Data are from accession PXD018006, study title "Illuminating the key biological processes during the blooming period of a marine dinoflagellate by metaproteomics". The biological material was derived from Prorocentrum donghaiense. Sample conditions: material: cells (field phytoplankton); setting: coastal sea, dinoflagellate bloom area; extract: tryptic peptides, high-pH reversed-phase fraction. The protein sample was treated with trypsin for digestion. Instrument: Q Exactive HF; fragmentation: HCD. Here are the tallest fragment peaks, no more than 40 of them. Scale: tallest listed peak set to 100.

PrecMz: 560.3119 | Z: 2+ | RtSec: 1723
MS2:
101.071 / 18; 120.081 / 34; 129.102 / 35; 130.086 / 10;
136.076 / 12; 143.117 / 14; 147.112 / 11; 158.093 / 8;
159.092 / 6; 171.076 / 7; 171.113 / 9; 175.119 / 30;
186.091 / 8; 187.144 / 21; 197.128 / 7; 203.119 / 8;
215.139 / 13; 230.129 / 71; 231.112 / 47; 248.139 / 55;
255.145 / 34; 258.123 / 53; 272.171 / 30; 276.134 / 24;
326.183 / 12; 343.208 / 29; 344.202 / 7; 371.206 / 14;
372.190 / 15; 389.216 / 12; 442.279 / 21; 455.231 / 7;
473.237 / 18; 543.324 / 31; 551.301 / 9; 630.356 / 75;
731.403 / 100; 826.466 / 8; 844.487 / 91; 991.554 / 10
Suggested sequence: QFLTSTVAPR
Match confidence: 99%
Mods: none
Bond coverage: 9 of 9
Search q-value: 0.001
Peaks accounted for:
m/z 101.07: a1
m/z 120.08: imm(F)
m/z 143.12: VA-CO internal
m/z 158.09: y1-NH3
m/z 171.11: VA internal
m/z 175.12: y1
m/z 187.14: LT-CO internal
m/z 197.13: LT-H2O internal
m/z 215.14: LT internal
m/z 248.14: a2
m/z 255.15: y2-NH3
m/z 258.12: b2-H2O
m/z 272.17: y2
m/z 276.13: b2
m/z 326.18: y3-NH3
m/z 343.21: y3
m/z 371.21: b3-H2O
m/z 372.19: b3-NH3
m/z 389.22: b3
m/z 442.28: y4
m/z 473.24: b4-NH3
m/z 543.32: y5
m/z 551.30: p-H2O++
m/z 630.36: y6
m/z 731.40: y7
m/z 844.49: y8
m/z 991.55: y9